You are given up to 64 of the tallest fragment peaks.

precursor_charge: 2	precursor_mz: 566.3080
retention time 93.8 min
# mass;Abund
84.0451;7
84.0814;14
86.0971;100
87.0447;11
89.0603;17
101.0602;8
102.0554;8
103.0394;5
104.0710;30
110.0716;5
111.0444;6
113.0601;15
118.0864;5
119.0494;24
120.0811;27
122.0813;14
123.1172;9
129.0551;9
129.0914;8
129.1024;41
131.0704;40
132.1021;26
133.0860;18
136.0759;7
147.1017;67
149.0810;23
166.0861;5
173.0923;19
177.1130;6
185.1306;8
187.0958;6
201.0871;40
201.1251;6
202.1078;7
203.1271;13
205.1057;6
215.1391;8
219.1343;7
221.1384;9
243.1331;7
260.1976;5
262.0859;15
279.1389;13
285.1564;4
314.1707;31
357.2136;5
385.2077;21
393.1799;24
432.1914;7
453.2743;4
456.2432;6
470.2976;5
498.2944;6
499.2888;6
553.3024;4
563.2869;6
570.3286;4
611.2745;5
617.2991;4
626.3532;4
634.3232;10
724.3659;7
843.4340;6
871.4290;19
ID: AELALAGINM[Oxidation]L
Estimated probability: 0.99
Mods: oxidation on M10 | Matched intensity: 39% | Bond coverage: 9 of 10 | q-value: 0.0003 | Organism: Homo sapiens
Marked peaks: {"y1": 132.1021, "y2": 279.1389, "y3": 393.1799, "y5": 563.2869, "y6": 634.3232, "b2": 201.0871, "b3": 314.1707, "b4": 385.2077, "b5": 498.2944, "b7": 626.3532, "y2-CH4SO": 215.1391, "y5-CH4SO": 499.2888, "y6-CH4SO": 570.3286, "y6-NH3": 617.2991, "a2": 173.0923, "a4": 357.2136, "a5": 470.2976, "int. GIN": 285.1564, "int. GINM[Oxidation]": 432.1914, "imm. E-H2O": 84.0451, "imm. L/I": 86.0971, "imm. E": 102.0554}

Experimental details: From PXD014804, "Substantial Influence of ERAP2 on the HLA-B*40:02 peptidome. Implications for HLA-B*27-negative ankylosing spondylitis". Sample species: Homo sapiens. The samples were not digested with a protease. Instrument used: Q Exactive. Fragmentation used: HCD.